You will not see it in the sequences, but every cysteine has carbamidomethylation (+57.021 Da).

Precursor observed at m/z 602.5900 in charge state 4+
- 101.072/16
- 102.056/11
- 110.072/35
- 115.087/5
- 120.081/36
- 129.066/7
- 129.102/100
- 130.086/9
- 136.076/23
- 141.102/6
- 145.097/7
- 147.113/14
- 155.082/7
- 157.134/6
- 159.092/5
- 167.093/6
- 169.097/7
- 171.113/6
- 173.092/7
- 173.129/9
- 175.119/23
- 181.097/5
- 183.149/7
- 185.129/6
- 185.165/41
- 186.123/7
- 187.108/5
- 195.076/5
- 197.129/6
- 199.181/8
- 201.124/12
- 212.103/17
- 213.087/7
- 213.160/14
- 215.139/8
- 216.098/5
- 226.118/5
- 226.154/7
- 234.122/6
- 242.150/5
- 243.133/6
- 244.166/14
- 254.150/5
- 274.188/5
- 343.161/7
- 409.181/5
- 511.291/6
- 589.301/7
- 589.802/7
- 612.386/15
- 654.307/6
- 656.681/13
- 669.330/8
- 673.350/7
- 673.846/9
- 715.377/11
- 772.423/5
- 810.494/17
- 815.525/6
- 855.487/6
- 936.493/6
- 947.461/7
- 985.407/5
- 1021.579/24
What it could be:
- LVVKPPGSSLN[Deamidated]GVHPNPTPIVQR: 90%
Modified residues: deamidation on N11
Elemental formula: C108H179N31O31
Bonds covered: 7 of 22
Protein: Ubiquitin carboxyl-terminal hydrolase BAP1 (BAP1, Q92560)
Protein positions: 334-356
Precursor neutral mass: 2406.331 Da
Ions assigned: 175.12: y1, 612.39: y5, 810.49: y7, 1021.58: y9, 511.29: y9++, 715.38: y13++, 656.68: y19+++, 213.16: b2, 185.17: a2, 409.18: int N[Deamidated]GVH, 101.07: immonium Q, 110.07: immonium H

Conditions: The sample was taken from Homo sapiens. Recorded for this sample: material: peripheral blood mononuclear cells; treatment: inflammatory stimulation; extract: nuclear proteins; method: Q Exactive LC-MS/MS. Protease: trypsin. Fragmentation mode: HCD.